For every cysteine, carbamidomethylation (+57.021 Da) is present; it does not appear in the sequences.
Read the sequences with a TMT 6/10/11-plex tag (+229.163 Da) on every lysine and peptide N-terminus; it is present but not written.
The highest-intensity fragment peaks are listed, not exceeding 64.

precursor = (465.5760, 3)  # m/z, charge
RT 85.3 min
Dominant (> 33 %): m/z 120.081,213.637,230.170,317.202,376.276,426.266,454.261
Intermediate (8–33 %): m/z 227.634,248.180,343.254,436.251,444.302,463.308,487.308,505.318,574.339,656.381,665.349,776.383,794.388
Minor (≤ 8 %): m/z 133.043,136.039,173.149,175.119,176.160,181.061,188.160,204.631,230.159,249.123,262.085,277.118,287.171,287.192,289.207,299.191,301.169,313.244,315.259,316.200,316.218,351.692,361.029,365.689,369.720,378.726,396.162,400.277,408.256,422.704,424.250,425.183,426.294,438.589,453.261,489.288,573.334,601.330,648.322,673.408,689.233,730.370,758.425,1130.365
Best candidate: SHFECEK, confident, 99%
Modified residues: only the fixed ones
Monoisotopic mass: 1393.7066 Da
Precursor mass error: -0.3 ppm
Intensity explained: 71%
Protein match: Tight junction protein 2 (TJP2, Q9UDY2)
Position in protein: 611-617
Neutral mass: 1393.706 Da
Fragment annotation: 120.081 F immonium | 133.043 C(cam) immonium | 227.634 b(2)^2+ | 230.170 cleaved tag | 249.123 internal FE-CO | 277.118 internal FE | 289.207 a(1) | 301.169 b(3)^2+ | 317.202 b(1) | 365.689 b(4)^2+ | 376.276 y(1) | 426.266 a(2) | 436.251 b(2)-H2O | 454.261 b(2) | 487.308 y(2)-H2O | 505.318 y(2) | 573.334 a(3) | 601.330 b(3) | 648.322 y(3)-NH3 | 665.349 y(3) | 730.370 b(4) | 776.383 y(4)-H2O | 794.388 y(4)

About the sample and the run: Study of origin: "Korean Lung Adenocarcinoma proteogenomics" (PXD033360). The material is from Homo sapiens. Sample details: material: lung tissue; clinical group: never-smoker lung adenocarcinoma without EGFR or ALK alteration; extract: tryptic peptides, high-pH reversed-phase fraction, global proteome; fraction: 7. The sample was digested using trypsin. Instrument and fragmentation method: Q Exactive, HCD.